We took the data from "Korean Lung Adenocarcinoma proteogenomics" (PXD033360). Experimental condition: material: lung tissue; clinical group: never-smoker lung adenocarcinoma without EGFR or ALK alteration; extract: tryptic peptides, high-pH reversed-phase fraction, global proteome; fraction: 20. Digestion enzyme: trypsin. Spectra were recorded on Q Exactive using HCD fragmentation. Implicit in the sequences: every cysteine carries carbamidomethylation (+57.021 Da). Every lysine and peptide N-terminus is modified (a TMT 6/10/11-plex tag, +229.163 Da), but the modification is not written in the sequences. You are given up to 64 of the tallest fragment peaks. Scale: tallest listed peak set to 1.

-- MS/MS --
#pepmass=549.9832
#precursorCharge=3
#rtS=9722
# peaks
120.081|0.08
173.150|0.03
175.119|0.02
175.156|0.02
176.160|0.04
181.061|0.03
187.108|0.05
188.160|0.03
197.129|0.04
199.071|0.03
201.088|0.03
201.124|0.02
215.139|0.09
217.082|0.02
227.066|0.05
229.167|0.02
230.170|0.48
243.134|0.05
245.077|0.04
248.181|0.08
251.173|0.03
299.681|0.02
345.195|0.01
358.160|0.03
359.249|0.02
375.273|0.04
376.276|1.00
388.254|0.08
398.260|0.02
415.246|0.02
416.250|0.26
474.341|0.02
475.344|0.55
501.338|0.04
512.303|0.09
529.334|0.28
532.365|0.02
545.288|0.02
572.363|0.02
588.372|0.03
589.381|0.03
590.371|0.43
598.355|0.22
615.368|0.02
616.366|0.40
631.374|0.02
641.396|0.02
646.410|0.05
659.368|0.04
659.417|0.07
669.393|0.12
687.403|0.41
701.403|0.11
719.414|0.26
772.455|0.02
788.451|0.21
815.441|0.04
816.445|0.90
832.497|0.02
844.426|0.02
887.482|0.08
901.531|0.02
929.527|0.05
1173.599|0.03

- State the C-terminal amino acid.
  That is lysine (K).

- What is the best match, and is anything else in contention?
  WLSAEIEDVK
Conf.: 99%

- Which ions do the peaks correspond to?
    201.088 internal AE
  201.124 internal LS
  215.139 internal EI-CO
  217.082 internal ED-CO
  227.066 internal ED-H2O
  230.170 intact tag
  243.134 internal EI
  245.077 internal ED
  358.160 internal IED
  359.249 y_1-NH3
  376.276 y_1
  388.254 a_1
  416.250 b_1
  475.344 y_2
  501.338 a_2
  529.334 b_2
  572.363 y_3-H2O
  588.372 a_3
  590.371 y_3
  598.355 b_3-H2O
  616.366 b_3
  669.393 b_4-H2O
  687.403 b_4
  701.403 y_4-H2O
  719.414 y_4
  788.451 a_5
  816.445 b_5
  832.497 y_5
  901.531 a_6
  929.527 b_6
  1173.599 b_8

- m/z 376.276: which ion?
  Identity of m/z 376.276: y_1 - the last residue (K), charge 1+.